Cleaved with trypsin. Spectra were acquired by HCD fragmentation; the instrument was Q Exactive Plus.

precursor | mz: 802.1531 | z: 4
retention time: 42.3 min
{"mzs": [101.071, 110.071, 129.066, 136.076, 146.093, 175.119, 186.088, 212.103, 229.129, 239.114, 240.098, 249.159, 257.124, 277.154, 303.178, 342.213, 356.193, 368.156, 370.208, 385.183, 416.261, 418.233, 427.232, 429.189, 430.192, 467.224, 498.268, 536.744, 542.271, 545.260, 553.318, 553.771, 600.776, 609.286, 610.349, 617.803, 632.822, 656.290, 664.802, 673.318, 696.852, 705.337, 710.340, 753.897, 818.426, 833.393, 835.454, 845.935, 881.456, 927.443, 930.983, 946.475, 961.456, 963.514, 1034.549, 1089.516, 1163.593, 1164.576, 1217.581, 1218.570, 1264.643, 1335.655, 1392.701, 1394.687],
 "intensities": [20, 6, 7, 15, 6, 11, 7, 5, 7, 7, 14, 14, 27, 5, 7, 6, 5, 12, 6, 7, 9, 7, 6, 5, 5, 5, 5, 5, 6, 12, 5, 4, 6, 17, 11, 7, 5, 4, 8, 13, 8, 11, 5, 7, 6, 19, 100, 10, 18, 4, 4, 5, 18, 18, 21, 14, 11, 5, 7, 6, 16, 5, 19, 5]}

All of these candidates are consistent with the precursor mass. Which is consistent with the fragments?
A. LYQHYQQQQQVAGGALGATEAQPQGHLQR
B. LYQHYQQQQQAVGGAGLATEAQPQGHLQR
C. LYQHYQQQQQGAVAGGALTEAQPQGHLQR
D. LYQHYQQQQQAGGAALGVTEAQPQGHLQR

Candidate A. Compare the matched b and y ions: 27 for A, 25 for B, 23 for C and 23 for D.

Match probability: 99%
Ion assignments:
| m/z | ion |
|---|---|
| 101.07 | imm Q |
| 110.07 | imm H |
| 129.07 | int AG |
| 136.08 | imm Y |
| 175.12 | y1 |
| 186.09 | int QG |
| 229.13 | int QQ-28 |
| 249.16 | a2 |
| 257.12 | int QQ |
| 277.15 | b2 |
| 303.18 | y2 |
| 356.19 | int QQV |
| 385.18 | int QQQ |
| 416.26 | y3 |
| 418.23 | y7^2+ |
| 427.23 | int QQVA |
| 429.19 | int YQH |
| 430.19 | int TEAQ |
| 536.74 | b8-17^2+ |
| 542.27 | b4 |
| 545.26 | b8^2+ |
| 553.32 | y4 |
| 600.78 | b9-17^2+ |
| 609.29 | b9^2+ |
| 610.35 | y5 |
| 632.82 | y11^2+ |
| 664.80 | b10-17^2+ |
| 673.32 | b10^2+ |
| 696.85 | y13^2+ |
| 705.34 | b5 |
| 818.43 | y7-17 |
| 833.39 | b6 |
| 835.45 | y7 |
| 845.94 | y17^2+ |
| 881.46 | y18^2+ |
| 927.44 | b17-17^2+ |
| 930.98 | y19^2+ |
| 946.48 | y8-17 |
| 961.46 | b7 |
| 963.51 | y8 |
| 1034.55 | y9 |
| 1089.52 | b8 |
| 1163.59 | y10 |
| 1217.58 | b9 |
| 1264.64 | y11 |
| 1392.70 | y13 |